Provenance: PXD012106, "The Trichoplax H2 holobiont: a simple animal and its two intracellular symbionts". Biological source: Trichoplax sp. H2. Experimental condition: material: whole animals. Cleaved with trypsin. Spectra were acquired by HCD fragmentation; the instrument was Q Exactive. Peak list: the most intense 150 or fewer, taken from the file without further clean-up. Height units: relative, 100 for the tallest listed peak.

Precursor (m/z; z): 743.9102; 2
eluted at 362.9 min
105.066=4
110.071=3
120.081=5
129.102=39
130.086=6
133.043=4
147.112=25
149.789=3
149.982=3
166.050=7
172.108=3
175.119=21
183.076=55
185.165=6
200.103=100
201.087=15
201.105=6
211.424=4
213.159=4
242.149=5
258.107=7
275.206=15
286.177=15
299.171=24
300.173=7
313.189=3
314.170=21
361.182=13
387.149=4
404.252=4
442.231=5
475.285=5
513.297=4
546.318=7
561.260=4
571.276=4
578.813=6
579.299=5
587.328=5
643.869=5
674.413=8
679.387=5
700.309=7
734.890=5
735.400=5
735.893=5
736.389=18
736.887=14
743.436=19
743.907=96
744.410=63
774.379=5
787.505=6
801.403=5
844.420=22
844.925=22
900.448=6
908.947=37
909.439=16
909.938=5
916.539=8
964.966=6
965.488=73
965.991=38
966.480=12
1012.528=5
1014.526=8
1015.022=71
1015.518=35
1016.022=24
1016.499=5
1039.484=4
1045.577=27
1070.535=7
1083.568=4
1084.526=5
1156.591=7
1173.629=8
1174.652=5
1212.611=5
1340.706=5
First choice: [Acetyl]-SALQEEIKAAEKK [99%]
Bonds covered: 12 of 12
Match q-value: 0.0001
From protein: DUF4440 domain-containing protein (TRIADDRAFT_63889, B3RW04)
Stretches of unproven order: none
Identified fragments: y1 at 147.112, y2 at 275.206, y3 at 404.252, y4 at 475.285, y5 at 546.318, y6 at 674.413, y7 at 787.505, y8 at 916.539, y9 at 1045.577, y10 at 1173.629, y10++ at 587.328, y11++ at 643.869, y12++ at 679.387, b2 at 201.087, b3 at 314.170, b4 at 442.231, b5 at 571.276, b6 at 700.309, b9 at 1012.528, b10 at 1083.568, b11 at 1212.611, b12 at 1340.706, y1-H2O at 129.102, y1-NH3 at 130.086, y10-NH3++ at 578.813, b2-H2O at 183.076, a3 at 286.177, precursor-H2O++ at 734.890, precursor++ at 743.907, ALQ internal at 313.189, QEE internal at 387.149, precursor++ 13C at 744.410